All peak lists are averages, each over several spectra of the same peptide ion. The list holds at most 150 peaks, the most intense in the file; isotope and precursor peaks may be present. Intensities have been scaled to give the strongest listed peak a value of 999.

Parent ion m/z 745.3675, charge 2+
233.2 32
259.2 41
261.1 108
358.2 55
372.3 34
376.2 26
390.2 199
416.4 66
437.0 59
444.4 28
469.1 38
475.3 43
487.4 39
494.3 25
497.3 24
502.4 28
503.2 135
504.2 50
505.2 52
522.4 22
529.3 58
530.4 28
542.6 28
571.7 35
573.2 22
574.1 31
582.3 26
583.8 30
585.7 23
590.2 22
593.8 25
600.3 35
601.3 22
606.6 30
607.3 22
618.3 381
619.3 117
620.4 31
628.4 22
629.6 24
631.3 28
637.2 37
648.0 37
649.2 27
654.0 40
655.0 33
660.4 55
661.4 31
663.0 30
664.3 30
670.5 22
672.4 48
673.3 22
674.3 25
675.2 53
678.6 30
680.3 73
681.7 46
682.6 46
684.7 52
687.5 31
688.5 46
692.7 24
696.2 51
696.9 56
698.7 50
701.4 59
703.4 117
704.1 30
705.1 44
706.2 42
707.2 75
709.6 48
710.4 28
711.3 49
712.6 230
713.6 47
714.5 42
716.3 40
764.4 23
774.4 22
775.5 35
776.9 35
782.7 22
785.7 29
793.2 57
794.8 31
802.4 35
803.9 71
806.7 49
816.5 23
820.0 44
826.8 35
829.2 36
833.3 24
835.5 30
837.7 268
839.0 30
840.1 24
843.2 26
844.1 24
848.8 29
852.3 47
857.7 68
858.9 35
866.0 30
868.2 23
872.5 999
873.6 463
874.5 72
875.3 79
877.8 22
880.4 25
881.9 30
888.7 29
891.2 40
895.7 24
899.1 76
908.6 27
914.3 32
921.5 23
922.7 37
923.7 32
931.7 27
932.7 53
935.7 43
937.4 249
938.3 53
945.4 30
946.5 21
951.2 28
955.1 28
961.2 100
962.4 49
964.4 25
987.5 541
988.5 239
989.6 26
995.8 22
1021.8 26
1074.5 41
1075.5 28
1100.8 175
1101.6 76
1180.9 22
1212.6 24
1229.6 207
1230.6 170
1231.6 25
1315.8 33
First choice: MEELDPDMLGVLK [very strong]
PTMs: none
Calculated mass: 1488.7204 Da
Order taken from the database: M1-E2, D7-M8, G10-K13
Labelled peaks:
ion	m/z
y5	529.3
y7	775.5
y8	872.5
y9	987.5
y10	1100.8
y11	1229.6
b2	261.1
b3	390.2
b4	503.2
b5	618.3
b8	961.2
b9	1074.5
b5-H2O	600.3
a2	233.2
a4	475.3
b4+i	504.2
b5+i	619.3
y8+i	873.6
b8+i	962.4
y9+i	988.5
b9+i	1075.5
y10+i	1101.6

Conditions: The sample analysed here came from Plasmodium falciparum. Fragment ions were generated by CID. Fragment masses are of low resolution, good to about 0.5 m/z.